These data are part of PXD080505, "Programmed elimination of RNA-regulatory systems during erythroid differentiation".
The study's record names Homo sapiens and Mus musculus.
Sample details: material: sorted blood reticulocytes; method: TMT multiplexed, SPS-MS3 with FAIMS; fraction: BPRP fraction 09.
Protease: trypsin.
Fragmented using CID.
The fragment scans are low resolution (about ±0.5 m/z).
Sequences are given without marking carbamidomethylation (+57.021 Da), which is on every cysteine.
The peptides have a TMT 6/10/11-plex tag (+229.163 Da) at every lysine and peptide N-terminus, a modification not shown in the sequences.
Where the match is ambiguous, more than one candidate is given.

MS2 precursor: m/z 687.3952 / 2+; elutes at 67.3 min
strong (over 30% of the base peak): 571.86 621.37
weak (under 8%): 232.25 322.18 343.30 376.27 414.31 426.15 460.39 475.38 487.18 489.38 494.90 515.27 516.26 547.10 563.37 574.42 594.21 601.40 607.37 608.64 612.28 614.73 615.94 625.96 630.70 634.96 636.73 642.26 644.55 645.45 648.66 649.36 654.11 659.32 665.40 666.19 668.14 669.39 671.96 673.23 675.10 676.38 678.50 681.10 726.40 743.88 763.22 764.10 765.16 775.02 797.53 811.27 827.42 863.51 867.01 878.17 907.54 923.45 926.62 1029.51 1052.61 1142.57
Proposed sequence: ILAQATSDLVN
ID confidence: 85%
Next best: -
Modifications: only the fixed ones; Formula: C57[13C]4H105N14[15N]O20; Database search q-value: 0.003; Neutral mass: 1372.776 Da; Peptide ends: one end was not made by the enzyme; Order not fixed by the main ion series: I1-T6, S7-D8, V10-N11
Ion assignments: b9 (1142.57), precursor-H2O^2+ (678.50), b6 (827.42), y5 (547.10), b8 (1029.51)